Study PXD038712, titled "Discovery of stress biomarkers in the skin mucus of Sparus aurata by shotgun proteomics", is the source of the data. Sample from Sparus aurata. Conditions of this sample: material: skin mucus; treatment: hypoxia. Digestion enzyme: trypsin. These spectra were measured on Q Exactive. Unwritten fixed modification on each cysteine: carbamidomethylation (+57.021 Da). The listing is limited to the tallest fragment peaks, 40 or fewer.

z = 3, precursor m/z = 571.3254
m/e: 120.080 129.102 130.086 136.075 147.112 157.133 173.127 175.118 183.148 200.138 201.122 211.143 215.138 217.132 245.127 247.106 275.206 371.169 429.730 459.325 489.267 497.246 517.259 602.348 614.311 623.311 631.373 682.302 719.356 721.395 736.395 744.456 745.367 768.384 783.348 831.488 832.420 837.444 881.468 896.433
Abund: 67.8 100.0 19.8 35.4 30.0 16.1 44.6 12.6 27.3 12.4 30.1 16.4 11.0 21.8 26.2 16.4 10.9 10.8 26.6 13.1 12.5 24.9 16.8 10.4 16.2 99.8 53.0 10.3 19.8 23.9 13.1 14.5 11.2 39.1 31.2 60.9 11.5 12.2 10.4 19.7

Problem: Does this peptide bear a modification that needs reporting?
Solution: No, none to report.

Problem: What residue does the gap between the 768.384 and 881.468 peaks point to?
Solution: Gap 113.084: leucine or isoleucine (L/I), residue mass 113.084.

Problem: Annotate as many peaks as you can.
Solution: {"y1-H2O+": 129.102, "y8+": 831.488, "y6+": 631.373, "b7+": 768.384, "y1+": 147.112, "y1-NH3+": 130.086, "b5+": 614.311, "y7+": 744.456, "y4+": 459.325, "y2+": 275.206, "b8+": 881.468}

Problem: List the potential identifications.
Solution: IKEENPGISIGDIAKK
ID confidence: high

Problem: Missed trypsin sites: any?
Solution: Yes; the enzyme missed 2, after K2 and K15.

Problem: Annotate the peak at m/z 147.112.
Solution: The identity of the m/z 147.112 peak is y1+: the last residue (K), charge 1+.